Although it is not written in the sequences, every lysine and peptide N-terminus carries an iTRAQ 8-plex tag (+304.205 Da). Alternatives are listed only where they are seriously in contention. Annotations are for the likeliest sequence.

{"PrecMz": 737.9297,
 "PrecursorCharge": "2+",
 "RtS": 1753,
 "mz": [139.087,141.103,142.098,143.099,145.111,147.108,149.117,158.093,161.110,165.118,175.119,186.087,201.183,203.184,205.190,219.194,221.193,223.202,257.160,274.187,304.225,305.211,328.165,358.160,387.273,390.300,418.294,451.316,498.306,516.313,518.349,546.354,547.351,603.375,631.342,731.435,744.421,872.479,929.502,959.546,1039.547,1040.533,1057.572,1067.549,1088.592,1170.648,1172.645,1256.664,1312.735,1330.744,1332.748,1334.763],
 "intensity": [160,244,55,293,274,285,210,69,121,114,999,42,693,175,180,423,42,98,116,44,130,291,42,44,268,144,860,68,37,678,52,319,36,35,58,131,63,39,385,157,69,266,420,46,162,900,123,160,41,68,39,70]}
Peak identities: 158.093: y1-NH3, 175.119: y1, 186.087: int. QG, 257.160: y2-NH3, 274.187: y2, 305.211: whole tag, 358.160: int. LDE, 387.273: y3, 390.300: a1, 418.294: b1, 498.306: y4-H2O, 516.313: y4, 546.354: b2, 603.375: b3, 631.342: y5, 731.435: b4, 744.421: y6, 872.479: y7, 929.502: y8, 959.546: b6, 1039.547: y9-H2O, 1040.533: y9-NH3, 1057.572: y9, 1088.592: b7
Best match: LQGQLDELVR
Match probability: 0.99
Lower-ranked matches: none found
Modified residues: only the fixed ones; Molecular formula: C57[13C]7H111N18[15N]O20; Mass error: -0.6 ppm; Cleavages seen: 9 of 9

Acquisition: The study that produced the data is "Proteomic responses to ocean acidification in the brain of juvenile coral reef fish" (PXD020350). Taxon: Acanthochromis polyacanthus. Conditions of this sample: material: whole brain; time: juvenile, 5 weeks old; extract: protein, tryptic peptides, SCX fractionated; mixed channels: control and elevated CO2 (short-term, long-term, inter-generational) for sensitive and tolerant parental phenotypes. Peptides were produced with trypsin as the protease. MS used: Q Exactive HF.